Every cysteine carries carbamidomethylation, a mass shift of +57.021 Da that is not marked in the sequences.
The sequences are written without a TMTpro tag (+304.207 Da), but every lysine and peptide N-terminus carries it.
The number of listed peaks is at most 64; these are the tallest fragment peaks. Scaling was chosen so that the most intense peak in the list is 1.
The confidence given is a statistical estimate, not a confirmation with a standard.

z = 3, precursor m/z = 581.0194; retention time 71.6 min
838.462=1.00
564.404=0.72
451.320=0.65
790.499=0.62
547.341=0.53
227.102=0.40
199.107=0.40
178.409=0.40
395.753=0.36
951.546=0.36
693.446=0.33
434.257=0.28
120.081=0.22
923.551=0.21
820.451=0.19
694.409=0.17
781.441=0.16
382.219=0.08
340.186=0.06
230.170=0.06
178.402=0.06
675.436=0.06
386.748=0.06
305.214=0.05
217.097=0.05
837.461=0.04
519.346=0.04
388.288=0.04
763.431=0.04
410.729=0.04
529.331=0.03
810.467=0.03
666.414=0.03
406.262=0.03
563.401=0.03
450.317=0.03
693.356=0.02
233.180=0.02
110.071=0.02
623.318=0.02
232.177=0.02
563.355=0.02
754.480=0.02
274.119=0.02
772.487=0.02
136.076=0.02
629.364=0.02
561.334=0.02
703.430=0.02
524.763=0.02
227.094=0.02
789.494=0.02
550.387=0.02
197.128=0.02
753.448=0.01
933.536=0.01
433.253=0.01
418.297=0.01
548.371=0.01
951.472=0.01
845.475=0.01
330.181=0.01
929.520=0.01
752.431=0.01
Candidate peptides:
- EIFSGLPELK, probability 0.99
Modified residues: only the fixed ones
Calculated monoisotopic mass: 1740.0319 Da
Error: +2.6 ppm
Matched intensity: 85%
Cleavages seen: 9 of 9
Source protein: tRNA (cytosine(72)-C(5))-methyltransferase NSUN6 (NSUN6, Q8TEA1)
Residues: 183-192
Species: Homo sapiens
Measured neutral mass: 1740.036 Da
Residues the ladder does not order: none
Ions assigned: immonium F (120.081); int PE-CO (199.107); int PE (227.102); intact tag (305.214); int LPE (340.186); y4-H2O++ (386.748); y4++ (395.753); a1+ (406.262); b1+ (434.257); y1+ (451.320); a2+ (519.346); b2-H2O+ (529.331); b2+ (547.341); y2+ (564.404); a3+ (666.414); y3-H2O+ (675.436); y3+ (693.446); b3+ (694.409); a4+ (753.448); b4-H2O+ (763.431); y4-H2O+ (772.487); b4+ (781.441); y4+ (790.499); a5+ (810.467); b5-H2O+ (820.451); b5+ (838.462); a6+ (923.551); b6-H2O+ (933.536); b6+ (951.546)

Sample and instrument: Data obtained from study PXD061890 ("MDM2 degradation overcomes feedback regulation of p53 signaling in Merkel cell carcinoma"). The sample was sourced from Homo sapiens. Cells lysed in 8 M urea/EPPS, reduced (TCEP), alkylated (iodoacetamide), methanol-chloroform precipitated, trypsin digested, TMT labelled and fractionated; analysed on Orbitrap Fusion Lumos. Proteins were digested with trypsin. The instrument was Orbitrap Fusion Lumos, and the fragmentation method was HCD.